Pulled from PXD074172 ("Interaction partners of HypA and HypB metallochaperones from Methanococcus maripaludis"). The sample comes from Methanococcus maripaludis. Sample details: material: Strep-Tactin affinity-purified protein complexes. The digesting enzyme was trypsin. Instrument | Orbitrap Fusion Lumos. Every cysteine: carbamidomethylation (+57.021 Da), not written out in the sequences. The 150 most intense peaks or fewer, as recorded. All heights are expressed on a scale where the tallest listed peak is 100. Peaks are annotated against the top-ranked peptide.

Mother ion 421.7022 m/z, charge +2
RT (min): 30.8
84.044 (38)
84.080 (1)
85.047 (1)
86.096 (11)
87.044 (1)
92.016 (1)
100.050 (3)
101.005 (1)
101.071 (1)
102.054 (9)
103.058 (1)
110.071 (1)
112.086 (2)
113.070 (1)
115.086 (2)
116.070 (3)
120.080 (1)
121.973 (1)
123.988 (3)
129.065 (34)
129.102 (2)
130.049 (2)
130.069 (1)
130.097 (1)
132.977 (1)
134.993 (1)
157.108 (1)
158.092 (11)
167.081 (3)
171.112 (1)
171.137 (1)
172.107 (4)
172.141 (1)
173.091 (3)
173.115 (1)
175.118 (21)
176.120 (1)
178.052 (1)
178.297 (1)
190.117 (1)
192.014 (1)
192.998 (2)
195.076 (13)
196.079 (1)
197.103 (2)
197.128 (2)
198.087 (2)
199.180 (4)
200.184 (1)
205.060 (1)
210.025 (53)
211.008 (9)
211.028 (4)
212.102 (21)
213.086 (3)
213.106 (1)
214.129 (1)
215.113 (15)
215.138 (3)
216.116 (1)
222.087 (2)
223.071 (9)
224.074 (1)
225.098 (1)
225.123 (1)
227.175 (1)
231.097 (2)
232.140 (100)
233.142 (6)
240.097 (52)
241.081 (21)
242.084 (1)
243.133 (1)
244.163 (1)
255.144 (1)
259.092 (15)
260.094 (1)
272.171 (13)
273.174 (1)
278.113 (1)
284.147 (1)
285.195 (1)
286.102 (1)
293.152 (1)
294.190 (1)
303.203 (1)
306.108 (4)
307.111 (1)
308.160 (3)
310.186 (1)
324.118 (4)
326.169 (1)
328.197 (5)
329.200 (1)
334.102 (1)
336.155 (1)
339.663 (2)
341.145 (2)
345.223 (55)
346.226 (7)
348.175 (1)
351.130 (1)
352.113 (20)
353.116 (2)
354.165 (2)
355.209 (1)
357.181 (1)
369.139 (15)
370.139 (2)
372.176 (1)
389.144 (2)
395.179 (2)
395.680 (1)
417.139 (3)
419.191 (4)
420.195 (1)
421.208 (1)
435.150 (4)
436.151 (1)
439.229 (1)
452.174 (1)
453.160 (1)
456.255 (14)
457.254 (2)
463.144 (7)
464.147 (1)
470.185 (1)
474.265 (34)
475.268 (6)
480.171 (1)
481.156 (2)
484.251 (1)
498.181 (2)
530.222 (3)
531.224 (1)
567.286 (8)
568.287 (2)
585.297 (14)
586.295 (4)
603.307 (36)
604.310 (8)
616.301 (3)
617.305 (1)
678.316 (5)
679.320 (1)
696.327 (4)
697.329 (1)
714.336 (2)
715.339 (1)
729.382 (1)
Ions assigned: 175.118 = y1 +R, 232.140 = y2 +G, 345.223 = y3 +L, 474.265 = y4 +E, 603.307 = y5 +E, 240.097 = b2 +[Gln->pyro-Glu]-QQ, 369.139 = b3 +E, 498.181 = b4 +E, 157.108 = y1-H2O, 158.092 = y1-NH3, 214.129 = y2-H2O, 215.113 = y2-NH3, 328.197 = y3-NH3, 456.255 = y4-H2O, 585.297 = y5-H2O, 293.152 = y5-H2O^2+, 714.336 = y6-NH3, 357.181 = y6-H2O^2+, 222.087 = b2-H2O, 223.071 = b2-NH3, 351.130 = b3-H2O, 352.113 = b3-NH3, 480.171 = b4-H2O, 481.156 = b4-NH3, 84.044 = a1, 212.102 = a2, 341.145 = a3, 470.185 = a4, 171.112 = int. LG, 215.138 = int. EL-CO, 225.123 = int. EL-H2O, 231.097 = int. EE-CO, 241.081 = int. EE-H2O, 243.133 = int. EL, 259.092 = int. EE, 354.165 = int. EEL-H2O, 372.176 = int. EEL, 86.096 = immonium L/I, 101.071 = immonium Q, 102.054 = immonium E, 112.086 = immonium R-NH3, 85.047 = a1 iso1, 103.058 = immonium E iso1, 176.120 = y1 iso1, 213.106 = a2 iso1, 216.116 = y2-NH3 iso1, 224.074 = b2-NH3 iso1, 233.142 = y2 iso1, 242.084 = int. EE-H2O iso1, 260.094 = int. EE iso1, 329.200 = y3-NH3 iso1, 346.226 = y3 iso1, 353.116 = b3-NH3 iso1, 370.139 = b3 iso1, 457.254 = y4-H2O iso1, 475.268 = y4 iso1, 586.295 = y5-H2O iso1, 604.310 = y5 iso1, 715.339 = y6-NH3 iso1
Candidates, best first:
1. [Gln->pyro-Glu]-QQEELGR 99%
Mods: cyclisation to pyroglutamate on the N-terminus
Elemental formula: C34H55N11O14
Backbone bonds with an ion: 5 of 6
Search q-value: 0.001
Organism: Methanococcus maripaludis
Order taken from the database: Q1-Q2